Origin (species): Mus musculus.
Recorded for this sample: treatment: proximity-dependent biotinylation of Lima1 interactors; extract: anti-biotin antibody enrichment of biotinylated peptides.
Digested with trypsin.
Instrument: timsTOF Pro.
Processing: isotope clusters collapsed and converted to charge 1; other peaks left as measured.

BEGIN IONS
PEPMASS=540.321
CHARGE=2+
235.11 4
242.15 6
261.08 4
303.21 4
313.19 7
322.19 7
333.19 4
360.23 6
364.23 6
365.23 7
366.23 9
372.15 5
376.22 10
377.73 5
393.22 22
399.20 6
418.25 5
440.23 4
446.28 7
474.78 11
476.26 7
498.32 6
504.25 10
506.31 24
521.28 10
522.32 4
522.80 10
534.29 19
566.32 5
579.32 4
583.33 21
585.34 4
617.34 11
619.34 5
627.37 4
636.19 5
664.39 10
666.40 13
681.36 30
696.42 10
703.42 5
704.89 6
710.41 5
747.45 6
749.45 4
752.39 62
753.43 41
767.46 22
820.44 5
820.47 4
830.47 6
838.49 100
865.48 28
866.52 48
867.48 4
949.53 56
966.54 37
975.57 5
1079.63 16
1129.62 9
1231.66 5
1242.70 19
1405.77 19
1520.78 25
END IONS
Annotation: y2+ +WK (333.19), y3+ +L (446.28), y4+ +H (583.33), y5+ +L (696.42), y6+ +A (767.46), y7+ +A (838.49), y8+ +Q (966.54), b2+ +IQ (242.15), b3+ +A (313.19), b7+ (747.45), y8-NH3+ (949.53), b6-NH3+ (617.34), b7-H2O++ (365.23), prec+ (1079.63), internal-ALH (322.19), internal-LHL (364.23), internal-AALH (393.22)
Proposed sequence: IQAALHLWK (prob. 99%)
Modifications: none; Share of listed intensity explained: 39%; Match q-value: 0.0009; Source protein: Tetratricopeptide repeat protein 39B (Ttc39b, Q8BYY4); Residues: 604-612; Organism: Mus musculus; Precursor neutral mass: 1078.627 Da